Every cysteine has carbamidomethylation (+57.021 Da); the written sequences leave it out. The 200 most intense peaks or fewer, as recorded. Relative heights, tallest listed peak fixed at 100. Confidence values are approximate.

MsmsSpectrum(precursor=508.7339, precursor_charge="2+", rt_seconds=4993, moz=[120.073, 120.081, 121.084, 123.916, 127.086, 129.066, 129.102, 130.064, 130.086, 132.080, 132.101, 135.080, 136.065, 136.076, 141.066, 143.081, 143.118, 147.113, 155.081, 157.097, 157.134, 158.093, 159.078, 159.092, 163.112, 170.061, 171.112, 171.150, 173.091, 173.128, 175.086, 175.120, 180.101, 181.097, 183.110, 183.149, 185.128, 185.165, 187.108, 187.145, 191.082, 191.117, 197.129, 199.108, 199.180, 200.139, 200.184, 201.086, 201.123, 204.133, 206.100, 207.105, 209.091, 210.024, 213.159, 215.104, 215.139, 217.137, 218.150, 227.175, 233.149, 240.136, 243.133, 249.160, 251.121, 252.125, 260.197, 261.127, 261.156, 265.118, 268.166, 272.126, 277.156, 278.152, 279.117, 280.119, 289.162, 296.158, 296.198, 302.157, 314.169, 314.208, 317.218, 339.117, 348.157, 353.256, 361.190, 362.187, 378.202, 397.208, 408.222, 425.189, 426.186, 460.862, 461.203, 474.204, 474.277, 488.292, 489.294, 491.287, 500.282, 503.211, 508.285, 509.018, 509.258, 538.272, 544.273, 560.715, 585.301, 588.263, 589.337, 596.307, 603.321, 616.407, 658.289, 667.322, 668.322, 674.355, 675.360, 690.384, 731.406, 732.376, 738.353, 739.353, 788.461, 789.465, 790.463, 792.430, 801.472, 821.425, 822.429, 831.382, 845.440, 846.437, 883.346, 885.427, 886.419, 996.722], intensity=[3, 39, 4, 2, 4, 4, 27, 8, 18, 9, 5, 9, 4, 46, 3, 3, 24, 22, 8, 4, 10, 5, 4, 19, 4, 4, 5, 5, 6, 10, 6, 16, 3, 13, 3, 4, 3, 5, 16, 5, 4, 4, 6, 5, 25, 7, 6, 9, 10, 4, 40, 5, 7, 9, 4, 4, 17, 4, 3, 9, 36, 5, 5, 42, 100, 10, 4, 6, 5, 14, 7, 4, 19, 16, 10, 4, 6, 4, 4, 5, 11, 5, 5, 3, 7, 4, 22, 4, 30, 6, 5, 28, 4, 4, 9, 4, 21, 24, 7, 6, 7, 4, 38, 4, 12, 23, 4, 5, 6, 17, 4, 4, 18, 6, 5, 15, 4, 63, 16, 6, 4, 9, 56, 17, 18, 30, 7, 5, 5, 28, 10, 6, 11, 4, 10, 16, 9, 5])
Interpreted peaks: y1 +K = 147.113 | y2 +M = 278.152 | y3 +M(+15.99) = 425.189 | y4 +I = 538.272 | y5 +E = 667.322 | y6 +A = 738.353 | y7 +F = 885.427 | b2 +MF = 279.117 | y1-H2O = 129.102 | y1-NH3 = 130.086 | y2-NH3 = 261.127 | y3-CH4SO = 361.190 | y4-CH4SO = 474.277 | y5-CH4SO = 603.321 | y6-CH4SO = 674.355 | y7-CH4SO = 821.425 | a2 = 251.121 | int AEI = 314.169 | int FAE = 348.157 | immonium F = 120.081 | immonium F M+1 = 121.084 | a2 M+1 = 252.125 | b2 M+1 = 280.119 | y5 M+1 = 668.322 | y6-CH4SO M+1 = 675.360 | y6 M+1 = 739.353 | y7-CH4SO M+1 = 822.429
Proposed sequence: MFAEIM(+15.99)MK
Confidence: near certain, 98%
PTMs: oxidation on M6
Elemental formula: C44H73N9O12S3
Explained intensity: 38%
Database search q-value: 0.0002
Species: Homo sapiens
Order taken from the database: none

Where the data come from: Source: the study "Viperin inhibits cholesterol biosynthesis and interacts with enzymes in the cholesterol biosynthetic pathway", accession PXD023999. The sample was prepared from Homo sapiens. Experimental condition: strain: HEK293T; material: cells; genotype: 3x-FLAG-viperin overexpression; treatment: anti-FLAG pull-down; extract: anti-FLAG immunoprecipitation. The digesting enzyme was trypsin. Instrument: Orbitrap Fusion (fragmentation by HCD).